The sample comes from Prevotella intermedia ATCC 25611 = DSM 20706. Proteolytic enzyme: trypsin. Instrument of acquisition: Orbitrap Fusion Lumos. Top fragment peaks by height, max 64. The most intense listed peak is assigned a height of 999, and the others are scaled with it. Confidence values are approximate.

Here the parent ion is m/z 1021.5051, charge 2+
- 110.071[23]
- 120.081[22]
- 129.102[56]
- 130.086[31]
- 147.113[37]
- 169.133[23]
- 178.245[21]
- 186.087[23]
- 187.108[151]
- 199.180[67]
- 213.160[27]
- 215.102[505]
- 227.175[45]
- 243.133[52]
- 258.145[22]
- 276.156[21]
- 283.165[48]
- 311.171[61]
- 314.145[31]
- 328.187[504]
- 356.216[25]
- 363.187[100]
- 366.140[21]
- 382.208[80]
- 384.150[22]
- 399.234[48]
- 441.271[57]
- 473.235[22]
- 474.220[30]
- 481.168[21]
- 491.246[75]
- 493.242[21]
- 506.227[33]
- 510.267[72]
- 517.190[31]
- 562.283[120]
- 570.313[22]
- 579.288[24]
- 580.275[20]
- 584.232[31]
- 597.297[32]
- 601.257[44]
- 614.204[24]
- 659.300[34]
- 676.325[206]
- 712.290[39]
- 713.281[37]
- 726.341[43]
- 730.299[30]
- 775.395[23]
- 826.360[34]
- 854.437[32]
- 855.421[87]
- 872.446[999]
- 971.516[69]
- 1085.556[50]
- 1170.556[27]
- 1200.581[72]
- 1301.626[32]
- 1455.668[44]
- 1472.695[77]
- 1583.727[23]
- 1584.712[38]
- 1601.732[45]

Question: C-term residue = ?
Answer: Lysine, K.

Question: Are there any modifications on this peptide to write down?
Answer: No modifications to list.

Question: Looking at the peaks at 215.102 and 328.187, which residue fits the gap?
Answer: Gap: 113.085 | Match: leucine or isoleucine (L/I) | Residue mass: 113.084

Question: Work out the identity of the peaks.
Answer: y1 +K 147.113, y2 +E 276.156, y3 +S 363.187, y4 +Q 491.246, y5 +A 562.283, y6 +N 676.325, y7 +V 775.395, y8 +P 872.446, y9 +V 971.516, y10 +N 1085.556, y11 +D 1200.581, y12 +T 1301.626, y14 +GN 1472.695, y15 +E 1601.732, b2 +DV 215.102, b3 +L 328.187, b4 +I 441.271, b5 +E 570.313, b11 1170.556, y1-H2O 129.102, y1-NH3 130.086, y2-H2O 258.145, y4-H2O 473.235, y4-NH3 474.220, y6-NH3 659.300, y8-H2O 854.437, y8-NH3 855.421, y14-NH3 1455.668, y15-H2O 1583.727, y15-NH3 1584.712, a2 187.108, internal-NA 186.087, internal-LI-CO 199.180, internal-VL 213.160, internal-LI 227.175, internal-IE 243.133, internal-NVP 311.171, internal-NAQ 314.145, internal-LIE 356.216, internal-PVNA 382.208, internal-PVNAQ 510.267, internal-PVNAQS 597.297

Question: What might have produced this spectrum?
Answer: {"DVLIEGNTDNVPVNAQSEK": "99%"}